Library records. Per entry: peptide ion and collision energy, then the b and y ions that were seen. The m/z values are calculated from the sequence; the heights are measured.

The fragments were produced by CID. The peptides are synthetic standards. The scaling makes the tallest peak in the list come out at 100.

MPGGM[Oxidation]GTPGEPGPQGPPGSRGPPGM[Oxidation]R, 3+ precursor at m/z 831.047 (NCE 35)
490.1789 3 b5
547.2003 3 b6
562.7851 3 y11^2
591.2958 3 y12^2
630.3028 13 y6
648.2480 8 b7
703.8515 3 y14^2
745.3008 8 b8
780.8886 87 y16^2
802.3222 3 b9
922.4470 100 y19^2
931.3648 11 b10
1001.4816 21 y21^2
1074.9993 5 y22^2
1103.5100 5 y23^2
1132.0208 13 y24^2
1180.5471 3 y25^2
1181.5844 3 y12

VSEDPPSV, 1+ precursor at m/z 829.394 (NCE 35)
302.1711 7 y3
399.2238 100 y4
514.2507 11 y5
528.2300 9 b5
625.2828 3 b6
643.2933 3 y6
712.3148 20 b7
730.3254 4 y7

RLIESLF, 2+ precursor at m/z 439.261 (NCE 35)
166.0863 40 y1
279.1703 3 y2
356.7213 10 b6^2
366.2024 3 y3
383.2765 2 b3
495.2449 2 y4
512.3191 5 b4
599.3511 6 b5
712.4352 100 b6

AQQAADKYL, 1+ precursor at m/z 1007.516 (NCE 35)
328.1616 2 b3
399.1987 8 b4
423.2602 7 y3
470.2358 13 b5
538.2871 6 y4
585.2627 19 b6
609.3243 4 y5
680.3614 7 y6
713.3577 15 b7
808.4199 3 y7
876.4210 100 b8

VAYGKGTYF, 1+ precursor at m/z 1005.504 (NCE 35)
334.1761 2 b3
391.1976 5 b4
519.2925 17 b5
576.3140 15 b6
615.3137 15 y5
672.3351 31 y6
677.3617 36 b7
835.3985 44 y7
840.4250 100 b8
906.4356 4 y8

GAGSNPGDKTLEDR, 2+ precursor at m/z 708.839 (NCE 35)
273.1194 2 b4
290.1459 20 y2
387.1623 2 b5
419.1885 7 y3
499.7487 2 b11^2
515.7618 27 y9^2
532.2725 15 y4
564.2700 11 b12^2
572.7833 25 y10^2
616.2993 9 y11^2
621.7835 8 b13^2
633.3203 30 y5
644.8101 58 y12^2
656.2634 20 b8
680.3286 4 y13^2
761.4152 54 y6
784.3584 3 b9
876.4421 5 y7
885.4061 3 b10
933.4636 7 y8
998.4902 6 b11
1030.5164 100 y9
1127.5327 19 b12
1144.5593 5 y10
1242.5597 26 b13

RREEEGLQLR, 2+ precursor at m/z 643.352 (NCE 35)
288.2030 2 y2
313.2095 41 b2
416.2616 2 y3
442.2521 6 b3
487.2511 1 y8^2
499.7543 2 b8^2
529.3456 5 y4
556.2964 14 b9^2
565.3016 100 y9^2
571.2947 8 b4
586.3671 25 y5
700.3373 7 b5
715.4097 13 y6
844.4523 9 y7
973.4949 27 y8
998.5014 1 b8
1111.5854 6 b9
1129.5961 8 y9